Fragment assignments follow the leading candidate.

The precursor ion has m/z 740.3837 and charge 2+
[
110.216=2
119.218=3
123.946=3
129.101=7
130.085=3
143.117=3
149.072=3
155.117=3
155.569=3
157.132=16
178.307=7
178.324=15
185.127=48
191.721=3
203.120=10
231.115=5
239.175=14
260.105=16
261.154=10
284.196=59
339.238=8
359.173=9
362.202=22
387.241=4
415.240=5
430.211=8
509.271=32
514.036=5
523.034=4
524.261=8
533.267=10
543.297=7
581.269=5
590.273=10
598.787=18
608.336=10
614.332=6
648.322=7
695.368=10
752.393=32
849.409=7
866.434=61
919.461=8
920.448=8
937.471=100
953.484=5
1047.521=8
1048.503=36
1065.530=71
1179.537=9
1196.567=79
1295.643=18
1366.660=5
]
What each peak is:
261.15	y2 +NK
362.20	y3 +T
509.27	y4 +F
608.34	y5 +V
695.37	y6 +S
752.39	y7 +G
866.43	y8 +N
937.47	y9 +A
1065.53	y10 +Q
533.27	y10 2+
1196.57	y11 +M
598.79	y11 2+
1295.64	y12 +V
648.32	y12 2+
1366.66	y13 +A
185.13	b2 +LA
284.20	b3 +V
415.24	b4 +M
543.30	b5 +Q
614.33	b6 +A
129.10	y1-H2O
130.09	y1-NH3
849.41	y8-NH3
919.46	y9-H2O
920.45	y9-NH3
1047.52	y10-H2O
1048.50	y10-NH3
524.26	y10-H2O 2+
1179.54	y11-NH3
590.27	y11-NH3 2+
953.48	b10-H2O
157.13	a2
387.24	a4
203.12	internal VM-CO
231.12	internal VM
260.11	internal MQ
359.17	internal VMQ
430.21	internal AVMQ
Call: LAVMQANGSVFTNK
Confidence in the match: 99%
Modifications: none; Error: -1.6 ppm; Share of listed intensity explained: 91%; Bond coverage: 12 of 13; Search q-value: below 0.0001; Order not shown by the fragments: N13-K14

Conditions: The study covers Yarrowia lipolytica and Rhodotorula toruloides. Cryomilled cells lysed in SDS, reduced, NEM-alkylated, methanol-chloroform precipitated, UPS2 spiked, LysC/trypsin digested, medium-pH reverse-phase fractionated into 24 fractions; label-free DDA on nLC-1200 with Orbitrap Fusion Lumos, 90-min gradient. Conditions of this sample: strain: IFO0880; material: cells; method: label-free data-dependent acquisition, Orbitrap Fusion Lumos. Digested with trypsin. Spectra were acquired by HCD fragmentation.